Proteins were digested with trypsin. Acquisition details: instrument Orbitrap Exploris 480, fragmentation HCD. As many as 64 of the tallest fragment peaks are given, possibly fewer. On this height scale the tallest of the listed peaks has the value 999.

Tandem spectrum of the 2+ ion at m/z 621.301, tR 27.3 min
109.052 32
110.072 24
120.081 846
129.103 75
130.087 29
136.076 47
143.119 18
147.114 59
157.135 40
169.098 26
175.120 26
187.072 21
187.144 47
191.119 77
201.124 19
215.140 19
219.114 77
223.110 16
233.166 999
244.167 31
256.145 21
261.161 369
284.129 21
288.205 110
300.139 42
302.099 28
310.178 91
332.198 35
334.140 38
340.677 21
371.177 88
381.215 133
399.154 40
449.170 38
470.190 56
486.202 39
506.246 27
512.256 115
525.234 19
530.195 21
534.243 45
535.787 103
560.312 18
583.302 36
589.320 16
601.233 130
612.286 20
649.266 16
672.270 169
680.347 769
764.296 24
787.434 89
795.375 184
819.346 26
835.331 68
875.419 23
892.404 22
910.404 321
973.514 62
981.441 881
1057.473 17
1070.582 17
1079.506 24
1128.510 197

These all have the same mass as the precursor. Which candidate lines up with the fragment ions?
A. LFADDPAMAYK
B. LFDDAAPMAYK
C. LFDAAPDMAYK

A fits best.

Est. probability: 99%
Peak identities: 233.166 a2, 981.441 y9, 120.081 imm. F, 680.347 y6, 261.161 b2, 910.404 y8, 1128.510 y10, 795.375 y7, 381.215 y3, 512.256 y4, 310.178 y2, 371.177 internal PAMA, 191.119 internal FA-CO, 219.114 internal FA, 129.103 y1-H2O, 147.114 y1, 136.076 imm. Y, 534.243 internal PAMAY, 300.139 internal PAM, 399.154 internal ADDP, 334.140 internal FAD, 449.170 internal FADD, 332.198 b3, 130.087 y1-NH3, 302.099 internal ADD, 169.098 internal PA, 187.072 internal AD, 340.677 y6^2